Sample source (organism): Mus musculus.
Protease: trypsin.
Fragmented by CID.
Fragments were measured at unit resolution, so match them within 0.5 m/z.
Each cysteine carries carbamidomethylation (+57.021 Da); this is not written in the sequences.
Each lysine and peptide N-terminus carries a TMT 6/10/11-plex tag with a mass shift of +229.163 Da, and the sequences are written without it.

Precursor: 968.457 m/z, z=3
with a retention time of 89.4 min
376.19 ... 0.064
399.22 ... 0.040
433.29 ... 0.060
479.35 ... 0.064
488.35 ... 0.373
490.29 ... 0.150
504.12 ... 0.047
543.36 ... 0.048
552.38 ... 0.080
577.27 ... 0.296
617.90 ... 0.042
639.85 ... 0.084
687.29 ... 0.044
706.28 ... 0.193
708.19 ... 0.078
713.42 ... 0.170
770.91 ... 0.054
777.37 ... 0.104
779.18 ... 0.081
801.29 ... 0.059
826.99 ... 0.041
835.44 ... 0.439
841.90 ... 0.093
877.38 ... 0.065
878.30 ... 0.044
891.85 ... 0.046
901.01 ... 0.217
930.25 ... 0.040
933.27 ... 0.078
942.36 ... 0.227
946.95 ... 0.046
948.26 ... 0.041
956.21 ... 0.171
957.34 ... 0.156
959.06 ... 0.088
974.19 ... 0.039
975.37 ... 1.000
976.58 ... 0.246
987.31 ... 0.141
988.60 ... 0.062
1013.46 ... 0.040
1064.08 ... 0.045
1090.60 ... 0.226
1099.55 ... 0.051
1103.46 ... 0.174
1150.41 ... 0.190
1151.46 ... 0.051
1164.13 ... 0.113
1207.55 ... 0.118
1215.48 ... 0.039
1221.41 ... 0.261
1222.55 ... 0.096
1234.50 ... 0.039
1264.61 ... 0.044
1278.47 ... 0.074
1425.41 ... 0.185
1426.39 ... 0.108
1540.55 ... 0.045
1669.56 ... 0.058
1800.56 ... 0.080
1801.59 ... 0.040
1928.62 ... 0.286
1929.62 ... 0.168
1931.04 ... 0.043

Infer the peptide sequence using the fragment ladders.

The precursor has m/z 968.457 and charge 3+, which gives a neutral mass of 2902.349 Da.

Series: y; read from: C-terminus; start: water plus a proton (19.018):
y1 376.19: +357.17 = K(+229.16)
y2 433.29: +57.10 = G
y3 490.29: +57.00 = G
y4 577.27: +86.98 = S
y5 706.28: +129.01 = E
y6 777.37: +71.09 = A
y8 975.37: +198.00 = a mass that would fit P + T, or V + V
y9 1103.46: +128.09 = Q
y10 1234.50: +131.04 = M
End of the y ladder to MH+: 1668.86 = a gap (residues unknown)

The b ladder begins at 1.007 (a proton) and is read from the N-terminus:
b(n) 687.29: +686.28 = a gap (residues unknown)
b(n) 801.29: +114.00 = N
b(n) 987.31: +186.02 = a mass that would fit W, or A + D, or E + G, or S + V
b(n) 1150.41: +163.10 = Y
b(n) 1221.41: +71.00 = A
b(n) 1278.47: +57.06 = G
b(n) 1425.41: +146.94 = F
b(n) 1540.55: +115.14 = D
b(n) 1669.56: +129.01 = E
b(n) 1800.56: +131.00 = M
b(n) 1928.62: +128.06 = Q

Reading, N- to C-terminus: <gap 686.28>N<gap 186.02>YAGFDEMQ<gap 198.00>AESGGK (unresolved stretches are given as masses).

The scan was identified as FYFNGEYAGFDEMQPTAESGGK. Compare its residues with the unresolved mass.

686.28: [TMT6plex]-FYF, 686.363 by calculation
186.02: GE, 186.064 by calculation
198.00: PT, 198.100 by calculation
The whole peptide comes to 2902.353 Da, against 2902.349 measured.

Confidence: 99%
Matched peaks:
376.19  y1
433.29  y2
490.29  y3
577.27  y4
706.28  y5
777.37  y6
975.37  y8
488.35  y8^2
1103.46  y9
552.38  y9^2
1234.50  y10
617.90  y10^2
841.90  y14^2
877.38  y15^2
959.06  y16^2
687.29  b3
801.29  b4
987.31  b6
1150.41  b7
1221.41  b8
1278.47  b9
639.85  b9^2
1425.41  b10
713.42  b10^2
1540.55  b11
770.91  b11^2
1669.56  b12
835.44  b12^2
1800.56  b13
901.01  b13^2
1928.62  b14
1013.46  b15^2
1064.08  b16^2
1099.55  b17^2
1164.13  b18^2
1207.55  b19^2
891.85  b13-H2O^2
1090.60  b17-H2O^2
1151.46  b7 M+1
1222.55  b8 M+1
1426.39  b10 M+1
1801.59  b13 M+1
1929.62  b14 M+1